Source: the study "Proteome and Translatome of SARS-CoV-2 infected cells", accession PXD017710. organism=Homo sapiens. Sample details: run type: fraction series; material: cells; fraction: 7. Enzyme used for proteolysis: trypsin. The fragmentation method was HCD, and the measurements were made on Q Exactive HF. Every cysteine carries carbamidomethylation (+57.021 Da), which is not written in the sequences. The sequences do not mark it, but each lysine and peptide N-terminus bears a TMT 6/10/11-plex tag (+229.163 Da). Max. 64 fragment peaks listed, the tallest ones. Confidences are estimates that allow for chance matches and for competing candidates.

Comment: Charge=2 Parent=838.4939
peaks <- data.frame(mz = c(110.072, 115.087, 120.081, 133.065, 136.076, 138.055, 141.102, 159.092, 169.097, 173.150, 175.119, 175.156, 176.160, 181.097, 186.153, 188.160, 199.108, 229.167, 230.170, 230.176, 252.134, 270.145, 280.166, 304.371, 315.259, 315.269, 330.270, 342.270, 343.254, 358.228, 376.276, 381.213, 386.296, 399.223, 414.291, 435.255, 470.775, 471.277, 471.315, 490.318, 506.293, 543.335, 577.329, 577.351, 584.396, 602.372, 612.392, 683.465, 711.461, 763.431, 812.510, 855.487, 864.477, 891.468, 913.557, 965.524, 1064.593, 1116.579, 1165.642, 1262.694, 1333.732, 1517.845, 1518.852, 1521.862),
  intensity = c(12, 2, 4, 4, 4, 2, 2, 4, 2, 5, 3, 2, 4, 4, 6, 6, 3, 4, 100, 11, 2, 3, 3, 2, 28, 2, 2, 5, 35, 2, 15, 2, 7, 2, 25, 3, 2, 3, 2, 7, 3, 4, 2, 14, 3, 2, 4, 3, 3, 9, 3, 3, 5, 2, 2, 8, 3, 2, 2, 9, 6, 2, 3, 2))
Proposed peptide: IAPTVTTWSNK, very high, 99%
Chemical formula: C71[13C]8H128N16[15N]2O21; Calculated mass: 1674.9711 Da; Mass error: +1.3 ppm; Neutral mass: 1674.973 Da
Peak labels:
230.170	whole tag
343.254	b(1)
315.259	a(1)
414.291	b(2)
376.276	y(1)
577.351	y(3)
1262.694	y(9)
763.431	y(4)
965.524	y(6)
386.296	a(2)
490.318	y(2)
1333.732	y(10)
864.477	y(5)
181.097	int. PT-H2O
612.392	b(4)
159.092	W immonium
812.510	b(6)
270.145	int. APT
199.108	int. PT
1064.593	y(7)
711.461	b(5)
584.396	a(4)
683.465	a(5)
913.557	b(7)
169.097	int. AP
1165.642	y(8)
252.134	int. APT-H2O
141.102	int. AP-CO
399.223	int. PTVT